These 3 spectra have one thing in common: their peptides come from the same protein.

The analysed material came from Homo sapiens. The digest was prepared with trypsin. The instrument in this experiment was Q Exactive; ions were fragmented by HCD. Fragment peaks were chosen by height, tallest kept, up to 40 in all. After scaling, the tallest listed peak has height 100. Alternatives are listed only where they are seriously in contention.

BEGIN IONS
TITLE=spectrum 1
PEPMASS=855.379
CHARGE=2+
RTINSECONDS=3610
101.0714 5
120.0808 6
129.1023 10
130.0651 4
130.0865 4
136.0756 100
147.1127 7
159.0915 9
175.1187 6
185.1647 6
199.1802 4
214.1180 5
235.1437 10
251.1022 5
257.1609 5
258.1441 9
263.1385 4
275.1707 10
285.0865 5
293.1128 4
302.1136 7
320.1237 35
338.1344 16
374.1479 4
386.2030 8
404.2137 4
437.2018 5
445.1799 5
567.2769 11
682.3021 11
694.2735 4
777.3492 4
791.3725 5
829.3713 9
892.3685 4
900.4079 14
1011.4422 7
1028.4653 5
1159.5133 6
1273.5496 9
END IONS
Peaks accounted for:
- 147.11: y1 +K
- 275.17: y2 +Q
- 404.21: y3 +E
- 567.28: y4 +Y
- 682.30: y5 +D
- 829.37: y6 +F
- 900.41: y7 +A
- 1159.51: y9 +MQ
- 1273.55: y10 +N
- 338.13: b3 +SSY
- 437.20: b4 +V
- 129.10: y1-H2O
- 130.09: y1-NH3
- 257.16: y2-H2O
- 258.14: y2-NH3
- 386.20: y3-H2O
- 320.12: b3-H2O
- 214.12: int. VN
- 235.14: int. YV-CO
- 251.10: int. SY
- 263.14: int. YV
- 293.11: int. YE
- 374.15: int. NMQ
- 101.07: imm. Q
- 120.08: imm. F
- 136.08: imm. Y
Candidates, best first:
  SSYVNMQAFDYEQK (confidence 99%)

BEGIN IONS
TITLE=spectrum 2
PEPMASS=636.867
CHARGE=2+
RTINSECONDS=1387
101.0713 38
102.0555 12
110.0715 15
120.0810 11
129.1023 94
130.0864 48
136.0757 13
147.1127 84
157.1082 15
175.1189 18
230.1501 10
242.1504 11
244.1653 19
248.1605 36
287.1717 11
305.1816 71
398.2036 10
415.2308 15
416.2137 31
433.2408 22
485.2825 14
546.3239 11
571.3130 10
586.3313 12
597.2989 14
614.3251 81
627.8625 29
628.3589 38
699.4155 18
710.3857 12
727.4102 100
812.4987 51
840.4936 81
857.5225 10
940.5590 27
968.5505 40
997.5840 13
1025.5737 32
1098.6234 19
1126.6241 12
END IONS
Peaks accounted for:
- 147.11: y1 +K
- 248.16: y2 +T
- 305.18: y3 +G
- 433.24: y4 +Q
- 546.32: y5 +L
- 485.28: b4
- 614.33: b5 +E
- 727.41: b6 +L
- 840.49: b7 +L
- 968.55: b8 +Q
- 1025.57: b9 +G
- 1126.62: b10 +T
- 129.10: y1-H2O
- 130.09: y1-NH3
- 230.15: y2-H2O
- 287.17: y3-H2O
- 415.23: y4-H2O
- 416.21: y4-NH3
- 1098.62: y10-H2O
- 597.30: b5-NH3
- 710.39: b6-NH3
- 586.33: a5
- 699.42: a6
- 812.50: a7
- 940.56: a8
- 997.58: a9
- 627.86: prec-H2O^2
- 628.36: prec-NH3^2
- 242.15: int. LQ
- 101.07: imm. Q
- 102.06: imm. E
Candidates, best first:
  RQTVELLQGTK (confidence 99%)

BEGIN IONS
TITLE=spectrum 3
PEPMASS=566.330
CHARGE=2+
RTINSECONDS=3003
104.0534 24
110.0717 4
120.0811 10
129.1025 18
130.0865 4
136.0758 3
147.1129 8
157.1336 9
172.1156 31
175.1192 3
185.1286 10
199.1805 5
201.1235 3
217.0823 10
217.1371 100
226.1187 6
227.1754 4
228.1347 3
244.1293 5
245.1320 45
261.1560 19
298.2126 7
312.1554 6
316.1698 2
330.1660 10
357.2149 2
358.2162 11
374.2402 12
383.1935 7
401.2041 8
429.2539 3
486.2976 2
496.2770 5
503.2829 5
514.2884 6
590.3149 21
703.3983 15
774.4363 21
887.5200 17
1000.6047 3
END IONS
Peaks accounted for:
- 147.11: y1 +K
- 261.16: y2 +N
- 374.24: y3 +L
- 503.28: y4 +E
- 590.31: y5 +S
- 703.40: y6 +I
- 774.44: y7 +A
- 887.52: y8 +L
- 1000.60: y9 +L
- 245.13: b2 +ML
- 358.22: b3 +L
- 429.25: b4 +A
- 129.10: y1-H2O
- 130.09: y1-NH3
- 244.13: y2-NH3
- 357.21: y3-NH3
- 217.14: a2
- 157.13: int. LA-CO
- 185.13: int. LA
- 199.18: int. LL-CO
- 201.12: int. IS
- 217.08: int. SE
- 227.18: int. LL
- 228.13: int. LN
- 298.21: int. LLA
- 312.16: int. ISE-H2O
- 330.17: int. ISE
- 401.20: int. AISE
- 104.05: imm. M
Candidates, best first:
  MLLAISELNK (confidence 99%)

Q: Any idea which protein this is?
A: Protein bicaudal C homolog 1 (BICC1, Q9H694).

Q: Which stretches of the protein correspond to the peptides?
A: RQTVELLQGTK (657-667), SSYVNMQAFDYEQK (721-734), MLLAISELNK (926-935).

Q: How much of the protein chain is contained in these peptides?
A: The covered part amounts to 35 of 974 residues (4%).